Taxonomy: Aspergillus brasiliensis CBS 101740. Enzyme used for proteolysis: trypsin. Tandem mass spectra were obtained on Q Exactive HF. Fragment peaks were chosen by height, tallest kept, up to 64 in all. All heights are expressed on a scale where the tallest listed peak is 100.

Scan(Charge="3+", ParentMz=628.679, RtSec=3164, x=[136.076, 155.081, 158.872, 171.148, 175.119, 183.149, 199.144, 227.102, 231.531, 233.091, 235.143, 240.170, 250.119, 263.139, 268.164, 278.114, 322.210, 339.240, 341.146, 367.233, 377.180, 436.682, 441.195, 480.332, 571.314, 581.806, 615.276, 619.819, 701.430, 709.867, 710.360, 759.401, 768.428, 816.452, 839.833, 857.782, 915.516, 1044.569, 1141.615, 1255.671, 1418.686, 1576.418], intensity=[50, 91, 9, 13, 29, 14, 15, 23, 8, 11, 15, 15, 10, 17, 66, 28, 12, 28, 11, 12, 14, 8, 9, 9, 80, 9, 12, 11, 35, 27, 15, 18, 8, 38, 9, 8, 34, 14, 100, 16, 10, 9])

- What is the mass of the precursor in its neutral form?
  1883.015 Da, where the mass equals 3 times (m/z − 1.00728).

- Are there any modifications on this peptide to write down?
  No modification to report.

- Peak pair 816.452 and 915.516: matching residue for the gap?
  The difference is 99.064, which corresponds to valine (V), residue mass 99.068.

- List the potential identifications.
  GPLVVYNPEVDGKELVR
Conf.: secure

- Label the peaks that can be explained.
  136.076 = imm(Y); 155.081 = b2; 171.148 = VV-CO internal; 175.119 = y1; 199.144 = VV internal; 227.102 = PE internal; 235.143 = VY-CO internal; 240.170 = a3; 250.119 = YN-CO internal; 263.139 = VY internal; 268.164 = b3; 278.114 = YN internal; 339.240 = a4; 341.146 = NPE internal; 367.233 = b4; 377.180 = VYN internal; 441.195 = PEVD internal; 571.314 = y10(2+); 619.819 = y11-NH3(2+); 701.430 = y6; 709.867 = y12(2+); 759.401 = y13(2+); 816.452 = y7; 915.516 = y8; 1044.569 = y9; 1141.615 = y10; 1255.671 = y11

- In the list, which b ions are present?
  b2, b3 and b4.